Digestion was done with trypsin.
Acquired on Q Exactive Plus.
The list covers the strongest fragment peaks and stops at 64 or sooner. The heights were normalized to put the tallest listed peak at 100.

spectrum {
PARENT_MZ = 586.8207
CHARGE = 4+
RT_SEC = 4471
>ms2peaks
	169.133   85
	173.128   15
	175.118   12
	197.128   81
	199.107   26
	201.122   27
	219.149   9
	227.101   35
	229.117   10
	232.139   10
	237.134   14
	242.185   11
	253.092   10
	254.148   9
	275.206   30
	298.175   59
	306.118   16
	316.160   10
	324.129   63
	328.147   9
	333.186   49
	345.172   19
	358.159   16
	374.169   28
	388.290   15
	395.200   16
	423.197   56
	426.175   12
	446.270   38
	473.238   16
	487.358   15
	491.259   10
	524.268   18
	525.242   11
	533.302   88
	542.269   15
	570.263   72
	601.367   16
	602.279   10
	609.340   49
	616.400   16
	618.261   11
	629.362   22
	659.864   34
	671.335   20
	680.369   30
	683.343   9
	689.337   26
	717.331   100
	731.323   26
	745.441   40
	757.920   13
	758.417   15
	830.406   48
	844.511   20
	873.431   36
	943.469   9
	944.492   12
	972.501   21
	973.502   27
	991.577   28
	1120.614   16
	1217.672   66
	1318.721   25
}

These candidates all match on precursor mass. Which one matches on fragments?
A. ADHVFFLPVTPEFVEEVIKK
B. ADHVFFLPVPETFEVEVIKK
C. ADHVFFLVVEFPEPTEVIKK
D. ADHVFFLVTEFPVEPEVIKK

Option A: ADHVFFLPVTPEFVEEVIKK.

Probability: 99%
Annotated peaks:
b6+ 717.331
int. PV-CO 169.133
int. PV 197.128
b5+ 570.263
y10+ 1217.672
b3+ 324.129
int. PVT 298.175
b4+ 423.197
y10++ 609.340
y6+ 745.441
int. PE 227.101
y11++ 659.864
y2+ 275.206
y8+ 991.577
int. PEF 374.169
int. VT 201.122
int. PEFVEE 731.323
int. TP 199.107
a6+ 689.337
y11+ 1318.721
y7+ 844.511
int. PVTPEF 671.335
int. PVTPE 524.268
y5+ 616.400
int. PEFV 473.238
y9+ 1120.614
b3-H2O+ 306.118
int. VEE 358.159
a4+ 395.200
int. VT-CO 173.128
y3+ 388.290
a5+ 542.269
y13++ isotope 758.417
y4+ 487.358
int. HV 237.134
y13++ 757.920
int. IK 242.185
int. VE 229.117
int. DH 253.092
int. PEFVE 602.279
int. TPE 328.147